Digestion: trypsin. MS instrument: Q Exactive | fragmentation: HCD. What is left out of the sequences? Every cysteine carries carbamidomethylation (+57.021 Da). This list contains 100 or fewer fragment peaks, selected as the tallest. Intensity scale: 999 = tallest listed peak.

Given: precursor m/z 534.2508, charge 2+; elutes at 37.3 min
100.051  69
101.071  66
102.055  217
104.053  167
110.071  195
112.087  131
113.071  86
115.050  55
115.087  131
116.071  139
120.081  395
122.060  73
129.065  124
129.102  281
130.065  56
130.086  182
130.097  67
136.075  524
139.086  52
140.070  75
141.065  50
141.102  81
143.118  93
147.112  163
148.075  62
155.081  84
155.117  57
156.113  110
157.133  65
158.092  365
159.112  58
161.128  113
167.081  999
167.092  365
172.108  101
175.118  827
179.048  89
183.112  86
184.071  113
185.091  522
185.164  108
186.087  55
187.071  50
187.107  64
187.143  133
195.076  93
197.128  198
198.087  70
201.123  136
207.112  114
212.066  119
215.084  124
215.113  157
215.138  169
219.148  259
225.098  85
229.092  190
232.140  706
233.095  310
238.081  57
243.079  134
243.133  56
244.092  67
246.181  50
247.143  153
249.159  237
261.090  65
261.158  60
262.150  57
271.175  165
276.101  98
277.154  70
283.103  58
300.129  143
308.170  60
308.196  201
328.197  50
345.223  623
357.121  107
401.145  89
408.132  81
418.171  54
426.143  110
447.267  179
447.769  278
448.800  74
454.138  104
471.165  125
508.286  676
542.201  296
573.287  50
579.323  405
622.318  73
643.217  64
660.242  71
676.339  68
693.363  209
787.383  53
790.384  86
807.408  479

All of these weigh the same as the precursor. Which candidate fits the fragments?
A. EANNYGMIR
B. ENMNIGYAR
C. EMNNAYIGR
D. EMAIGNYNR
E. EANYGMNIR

The answer is C, EMNNAYIGR. Matched b and y ions by option: 1 for A, 4 for B, 8 for C, 3 for D and 1 for E.

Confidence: 0.99
Peak labels: 102.055 is a1, 104.053 is immonium M, 112.087 is immonium R-NH3, 136.075 is immonium Y, 158.092 is y1-NH3, 175.118 is y1, 215.113 is y2-NH3, 232.140 is y2, 233.095 is a2, 243.079 is b2-H2O, 261.090 is b2, 300.129 is NNA internal, 328.197 is y3-NH3, 345.223 is y3, 357.121 is b3-H2O, 471.165 is b4-H2O, 508.286 is y4, 542.201 is b5-H2O, 579.323 is y5, 676.339 is y6-NH3, 693.363 is y6, 790.384 is y7-NH3, 807.408 is y7